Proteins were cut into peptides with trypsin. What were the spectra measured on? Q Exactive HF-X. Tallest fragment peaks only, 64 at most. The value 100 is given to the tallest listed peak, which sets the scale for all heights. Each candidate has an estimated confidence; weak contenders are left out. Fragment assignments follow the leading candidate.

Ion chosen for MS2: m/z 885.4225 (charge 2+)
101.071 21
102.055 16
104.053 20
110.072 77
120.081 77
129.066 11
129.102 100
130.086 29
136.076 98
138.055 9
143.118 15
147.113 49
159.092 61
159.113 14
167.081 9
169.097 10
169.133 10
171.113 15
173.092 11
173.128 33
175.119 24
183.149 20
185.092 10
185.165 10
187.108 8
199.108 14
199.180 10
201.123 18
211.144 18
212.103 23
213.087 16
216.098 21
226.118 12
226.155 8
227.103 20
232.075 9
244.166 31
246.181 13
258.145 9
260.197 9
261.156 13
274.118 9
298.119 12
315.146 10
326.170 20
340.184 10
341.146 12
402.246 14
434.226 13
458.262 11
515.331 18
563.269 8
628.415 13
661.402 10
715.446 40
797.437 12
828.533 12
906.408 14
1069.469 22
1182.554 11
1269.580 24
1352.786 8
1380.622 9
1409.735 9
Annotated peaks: imm Q at 101.071 | imm E at 102.055 | y1-H2O at 129.102 | y1-NH3 at 130.086 | imm Y at 136.076 | y1 at 147.113 | imm W at 159.092 | a2 at 159.113 | b2-H2O at 169.097 | b2 at 187.108 | y2-H2O at 258.145 | y4 at 434.226 | y5 at 563.269 | y8 at 906.408 | y9 at 1069.469 | y10 at 1182.554 | y11 at 1269.580 | y12-NH3 at 1380.622
Top candidate: VSWQSLYDDIETGEK
Reliability: 90%
Molecular formula: C78H116N18O29
Precursor mass error: +8.4 ppm
Explained intensity: 39%
Backbone bonds with an ion: 8 of 14
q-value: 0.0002
Precursor neutral mass: 1768.830 Da